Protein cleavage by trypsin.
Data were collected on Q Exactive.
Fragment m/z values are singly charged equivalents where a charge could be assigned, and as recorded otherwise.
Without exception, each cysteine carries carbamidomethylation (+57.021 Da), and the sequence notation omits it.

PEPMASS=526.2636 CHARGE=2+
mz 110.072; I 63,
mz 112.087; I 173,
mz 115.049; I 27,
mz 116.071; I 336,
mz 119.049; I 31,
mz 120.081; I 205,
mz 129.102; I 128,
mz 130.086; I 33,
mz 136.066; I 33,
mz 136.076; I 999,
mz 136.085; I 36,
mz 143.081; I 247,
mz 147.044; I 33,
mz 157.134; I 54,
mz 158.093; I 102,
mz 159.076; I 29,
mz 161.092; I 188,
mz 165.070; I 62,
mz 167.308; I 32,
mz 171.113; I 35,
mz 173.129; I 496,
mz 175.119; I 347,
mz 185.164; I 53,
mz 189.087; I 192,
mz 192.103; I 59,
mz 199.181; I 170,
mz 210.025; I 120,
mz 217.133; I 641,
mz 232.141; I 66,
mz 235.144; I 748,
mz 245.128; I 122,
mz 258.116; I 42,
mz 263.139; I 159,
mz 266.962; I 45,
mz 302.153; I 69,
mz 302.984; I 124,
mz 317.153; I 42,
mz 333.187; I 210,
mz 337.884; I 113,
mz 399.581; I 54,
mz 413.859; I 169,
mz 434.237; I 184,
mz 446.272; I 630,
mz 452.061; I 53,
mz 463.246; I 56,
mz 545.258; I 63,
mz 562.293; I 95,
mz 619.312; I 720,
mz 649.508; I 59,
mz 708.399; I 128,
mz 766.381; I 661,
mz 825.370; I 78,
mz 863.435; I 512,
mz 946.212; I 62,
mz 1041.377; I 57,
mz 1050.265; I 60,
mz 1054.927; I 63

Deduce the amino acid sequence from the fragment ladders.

The 2+ precursor ion, m/z 526.2636, has neutral mass 1050.513 Da.

y series, read from the C-terminus, starting from water plus a proton (19.018):
y1 175.119: +156.101 = R
y3 333.187: +158.068 = possibly A + S, or G + T
y4 434.237: +101.050 = T
y5 562.293: +128.056 = Q
y6 619.312: +57.019 = G
y7 766.381: +147.069 = F
y8 863.435: +97.054 = P
Interval from the last y ion to the full peptide (MH+): 188.08 = possibly S + T

Together the steps give <188.08>PFGQT<158.068>R, with each open stretch written as its mass.

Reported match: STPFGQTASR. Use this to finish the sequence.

The gap of 188.08 is ST, calculated 188.080.
The gap of 158.068 is AS, calculated 158.069.
Its calculated mass is 1050.509 Da, and the precursor gives 1050.513.

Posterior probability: 0.99
Peak annotations: 112.087 is imm R-NH3, 120.081 is imm F, 158.093 is y1-NH3, 161.092 is a2, 175.119 is y1, 189.087 is b2, 245.128 is y2-NH3, 333.187 is y3, 434.237 is y4, 545.258 is y5-NH3, 562.293 is y5, 619.312 is y6, 766.381 is y7, 863.435 is y8